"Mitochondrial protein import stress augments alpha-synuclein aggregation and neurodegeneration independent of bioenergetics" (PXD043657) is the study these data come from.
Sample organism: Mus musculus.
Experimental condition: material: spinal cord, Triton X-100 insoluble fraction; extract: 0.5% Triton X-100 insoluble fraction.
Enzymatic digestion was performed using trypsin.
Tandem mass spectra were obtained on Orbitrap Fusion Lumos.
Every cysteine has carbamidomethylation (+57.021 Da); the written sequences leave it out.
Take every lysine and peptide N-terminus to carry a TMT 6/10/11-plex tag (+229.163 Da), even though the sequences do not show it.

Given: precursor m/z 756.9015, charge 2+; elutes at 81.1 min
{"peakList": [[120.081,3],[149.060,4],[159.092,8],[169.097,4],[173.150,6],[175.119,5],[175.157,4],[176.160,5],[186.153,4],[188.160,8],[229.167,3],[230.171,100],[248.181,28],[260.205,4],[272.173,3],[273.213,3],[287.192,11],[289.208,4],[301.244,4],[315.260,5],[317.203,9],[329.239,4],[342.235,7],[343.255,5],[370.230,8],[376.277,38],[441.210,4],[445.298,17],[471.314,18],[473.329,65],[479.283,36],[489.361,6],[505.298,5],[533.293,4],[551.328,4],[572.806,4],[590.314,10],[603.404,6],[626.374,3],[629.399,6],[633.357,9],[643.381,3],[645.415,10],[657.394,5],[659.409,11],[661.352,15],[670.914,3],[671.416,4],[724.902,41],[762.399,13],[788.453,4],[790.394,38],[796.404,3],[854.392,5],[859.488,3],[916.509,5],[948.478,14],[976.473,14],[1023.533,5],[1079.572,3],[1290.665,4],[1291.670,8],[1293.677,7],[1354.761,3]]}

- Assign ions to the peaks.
    376.277 y(1)
  473.329 y(2)
  659.409 y(3)
  788.453 y(4)
  859.488 y(5)
  916.509 y(6)
  1079.572 y(7)
  287.192 b(1)
  854.392 b(6)
  370.230 b(2)-64
  533.293 b(3)-64
  590.314 b(4)-64
  661.352 b(5)-64
  790.394 b(6)-64
  976.473 b(7)-64
  724.902 prec-64^2+
  159.092 Imm-W
  230.171 cleaved tag

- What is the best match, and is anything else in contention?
  GM[Oxidation]YGAEWPK
How sure: secure
Other possibilities: none close

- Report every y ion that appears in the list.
  y1, y2, y3, y4, y5, y6 and y7.

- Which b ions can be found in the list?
  b1 and b6.

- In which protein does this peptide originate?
  Glycolipid transfer protein (Gltp, Q9JL62), residues 79 to 87.

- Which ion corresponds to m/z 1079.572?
  Peak m/z 1079.572 -> y(7): the last 7 residues (YGAEWPK), charge 1+.